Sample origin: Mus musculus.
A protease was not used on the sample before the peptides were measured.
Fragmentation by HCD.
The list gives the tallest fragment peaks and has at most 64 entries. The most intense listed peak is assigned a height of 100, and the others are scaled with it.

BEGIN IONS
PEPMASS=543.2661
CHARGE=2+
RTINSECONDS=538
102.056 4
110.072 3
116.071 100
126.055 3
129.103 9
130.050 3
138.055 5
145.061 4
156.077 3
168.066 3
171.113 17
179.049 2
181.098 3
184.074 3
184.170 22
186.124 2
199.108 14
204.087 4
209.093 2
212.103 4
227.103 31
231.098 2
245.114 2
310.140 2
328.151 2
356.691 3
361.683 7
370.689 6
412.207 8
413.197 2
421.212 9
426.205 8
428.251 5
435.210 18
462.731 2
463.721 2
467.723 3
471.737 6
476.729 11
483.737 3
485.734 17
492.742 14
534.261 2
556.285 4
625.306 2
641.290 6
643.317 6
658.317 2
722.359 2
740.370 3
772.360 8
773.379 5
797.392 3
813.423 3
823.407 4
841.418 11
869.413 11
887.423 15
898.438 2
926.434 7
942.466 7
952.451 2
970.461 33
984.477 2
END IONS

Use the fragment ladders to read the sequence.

The precursor at m/z 543.2661 with charge 2+ has a neutral mass of 1084.518 Da.

y series | from C-terminus | start H2O + H+ (19.018):
y1 116.071: +97.053 = P
y2 245.114: +129.043 = E
y ion 773.379: +528.265 = residues left unassigned
y ion 887.423: +114.044 = N
y ion 984.477: +97.054 = P
Final y -> MH+: 101.05 = T

b ladder from the N-terminus, baseline proton = 1.007:
b2 199.108: +198.101 = a gap that could be P + T
b ion 556.285: +357.177 = residues left unassigned
b ion 643.317: +87.032 = S
b ion 740.370: +97.053 = P
b ion 841.418: +101.048 = T
b ion 970.461: +129.043 = E
Final b -> MH+ less water: 97.05 = P

b 556.285 plus y 773.379 differs from the neutral mass plus two protons by 243.13 = a gap that could be D + K, or R + S

Together the steps give TPN[gap 243.13]SPTEP, with each open stretch written as its mass.

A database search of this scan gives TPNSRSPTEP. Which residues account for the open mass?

SR weighs 243.133, for the gap of 243.13.
Total: 1084.515 Da calculated, 1084.518 Da from the precursor.

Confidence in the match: almost certain
Peak annotations: 102.056 E immonium, 116.071 y1, 171.113 a2, 181.098 b2-H2O, 199.108 b2, 212.103 int(PN), 227.103 y2-H2O, 231.098 int(TE), 245.114 y2, 328.151 y3-H2O, 361.683 b7-H2O^2+, 370.689 b7^2+, 412.207 b8-H2O^2+, 421.212 b8^2+, 435.210 y8-H2O^2+, 476.729 b9-H2O^2+, 483.737 y9-H2O^2+, 485.734 b9^2+, 492.742 y9^2+, 534.261 prec-H2O^2+, 556.285 b5, 625.306 b6-H2O, 643.317 b6, 722.359 b7-H2O, 740.370 b7, 773.379 y7, 813.423 a8, 823.407 b8-H2O, 841.418 b8, 869.413 y8-H2O, 887.423 y8, 942.466 a9, 952.451 b9-H2O, 970.461 b9, 984.477 y9